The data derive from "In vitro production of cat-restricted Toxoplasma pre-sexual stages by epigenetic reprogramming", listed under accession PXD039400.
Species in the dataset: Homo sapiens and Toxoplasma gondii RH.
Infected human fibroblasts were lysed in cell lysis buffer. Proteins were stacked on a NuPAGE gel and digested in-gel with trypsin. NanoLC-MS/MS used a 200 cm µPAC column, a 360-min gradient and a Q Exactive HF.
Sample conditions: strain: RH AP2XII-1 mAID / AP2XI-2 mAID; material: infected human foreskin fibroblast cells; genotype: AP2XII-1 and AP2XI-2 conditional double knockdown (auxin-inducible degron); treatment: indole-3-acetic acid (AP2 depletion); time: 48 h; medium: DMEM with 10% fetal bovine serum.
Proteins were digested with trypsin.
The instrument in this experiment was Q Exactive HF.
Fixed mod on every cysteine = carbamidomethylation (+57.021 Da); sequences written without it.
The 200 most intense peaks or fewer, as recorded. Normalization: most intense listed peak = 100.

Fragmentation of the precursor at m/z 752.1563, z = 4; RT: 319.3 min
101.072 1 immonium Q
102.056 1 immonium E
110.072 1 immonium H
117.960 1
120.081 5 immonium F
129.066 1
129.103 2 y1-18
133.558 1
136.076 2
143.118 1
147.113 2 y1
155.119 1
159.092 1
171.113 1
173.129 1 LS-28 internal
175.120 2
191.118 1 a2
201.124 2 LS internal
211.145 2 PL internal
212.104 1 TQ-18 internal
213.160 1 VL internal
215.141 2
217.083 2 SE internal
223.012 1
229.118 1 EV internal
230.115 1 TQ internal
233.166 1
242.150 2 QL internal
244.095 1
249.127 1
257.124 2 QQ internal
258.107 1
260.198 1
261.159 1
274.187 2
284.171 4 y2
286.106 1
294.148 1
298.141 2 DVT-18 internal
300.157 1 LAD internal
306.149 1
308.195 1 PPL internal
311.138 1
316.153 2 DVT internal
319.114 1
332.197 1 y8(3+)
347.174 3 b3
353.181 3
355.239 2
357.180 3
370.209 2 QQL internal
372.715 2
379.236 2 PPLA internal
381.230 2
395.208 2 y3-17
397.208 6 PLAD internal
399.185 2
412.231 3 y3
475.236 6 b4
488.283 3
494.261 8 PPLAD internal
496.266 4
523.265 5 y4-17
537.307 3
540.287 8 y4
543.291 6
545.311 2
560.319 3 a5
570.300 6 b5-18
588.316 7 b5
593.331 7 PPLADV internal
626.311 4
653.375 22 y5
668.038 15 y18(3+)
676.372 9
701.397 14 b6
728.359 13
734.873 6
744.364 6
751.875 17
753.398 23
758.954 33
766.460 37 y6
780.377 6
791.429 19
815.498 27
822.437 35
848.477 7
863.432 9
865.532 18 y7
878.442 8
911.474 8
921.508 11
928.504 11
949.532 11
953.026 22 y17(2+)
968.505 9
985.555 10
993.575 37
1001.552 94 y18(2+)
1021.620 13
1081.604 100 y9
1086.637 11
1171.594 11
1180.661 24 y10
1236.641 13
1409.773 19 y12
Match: FAQQLLSSEPPLADVTQVSEVLLQQHK (0.99)
Molecular formula: C134H217N35O43; Theoretical neutral mass: 3004.5870 Da; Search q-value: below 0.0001; Source protein: Clathrin heavy chain (BN1205_084360, B9PTE8); Species: Toxoplasma gondii; Precursor neutral mass: 3004.596 Da; Residues whose order the peaks leave open: F1-Q3, S7-E9, P11-V15, T16-Q17